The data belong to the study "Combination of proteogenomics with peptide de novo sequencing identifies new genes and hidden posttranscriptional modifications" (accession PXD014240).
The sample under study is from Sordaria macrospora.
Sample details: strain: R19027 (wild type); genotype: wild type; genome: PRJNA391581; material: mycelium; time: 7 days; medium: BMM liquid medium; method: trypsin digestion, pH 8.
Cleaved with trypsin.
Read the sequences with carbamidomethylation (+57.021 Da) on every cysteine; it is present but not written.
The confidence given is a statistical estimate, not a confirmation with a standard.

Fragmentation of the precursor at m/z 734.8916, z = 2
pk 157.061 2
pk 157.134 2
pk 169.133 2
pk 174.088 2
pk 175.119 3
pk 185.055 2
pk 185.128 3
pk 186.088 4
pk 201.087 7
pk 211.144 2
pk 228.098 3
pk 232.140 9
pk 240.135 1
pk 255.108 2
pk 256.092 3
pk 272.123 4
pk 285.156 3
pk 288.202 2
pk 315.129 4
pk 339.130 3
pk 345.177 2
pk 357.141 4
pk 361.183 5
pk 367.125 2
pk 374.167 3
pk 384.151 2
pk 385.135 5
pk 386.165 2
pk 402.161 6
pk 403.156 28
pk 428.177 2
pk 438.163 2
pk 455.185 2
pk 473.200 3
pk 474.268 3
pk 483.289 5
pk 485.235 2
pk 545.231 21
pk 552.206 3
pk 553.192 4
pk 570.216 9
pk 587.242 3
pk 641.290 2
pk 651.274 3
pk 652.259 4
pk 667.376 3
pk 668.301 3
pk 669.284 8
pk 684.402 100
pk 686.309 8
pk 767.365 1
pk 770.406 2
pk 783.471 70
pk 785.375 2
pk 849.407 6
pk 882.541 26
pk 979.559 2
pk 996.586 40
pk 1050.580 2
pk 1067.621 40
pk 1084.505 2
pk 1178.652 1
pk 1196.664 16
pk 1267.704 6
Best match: SNAEANVVPLLEGR 0.99
PTMs: none
Precursor error: +0.3 ppm
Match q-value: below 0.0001
Protein match: Uncharacterized protein (SMACR_05544, A0A8S8ZZ90)
Position in protein: 84-97
Fragment matches: a2 = 174.088 | y1 = 175.119 | b2-NH3 = 185.055 | internal NA = 186.088 | internal AE = 201.087 | internal PL = 211.144 | y2 = 232.140 | b3-H2O = 255.108 | b3-NH3 = 256.092 | internal AEA = 272.123 | internal ANV = 285.156 | internal NAE = 315.129 | y3 = 361.183 | a4 = 374.167 | b4-H2O = 384.151 | b4-NH3 = 385.135 | internal NAEA = 386.165 | b4 = 402.161 | b5-H2O = 455.185 | b5 = 473.200 | y4 = 474.268 | b6-NH3 = 570.216 | b6 = 587.242 | y6-NH3 = 667.376 | b7-H2O = 668.301 | b7-NH3 = 669.284 | y6 = 684.402 | b7 = 686.309 | b8-H2O = 767.365 | y7 = 783.471 | b8 = 785.375 | y8 = 882.541 | y9-NH3 = 979.559 | y9 = 996.586 | y10 = 1067.621 | y11-H2O = 1178.652 | y11 = 1196.664 | y12 = 1267.704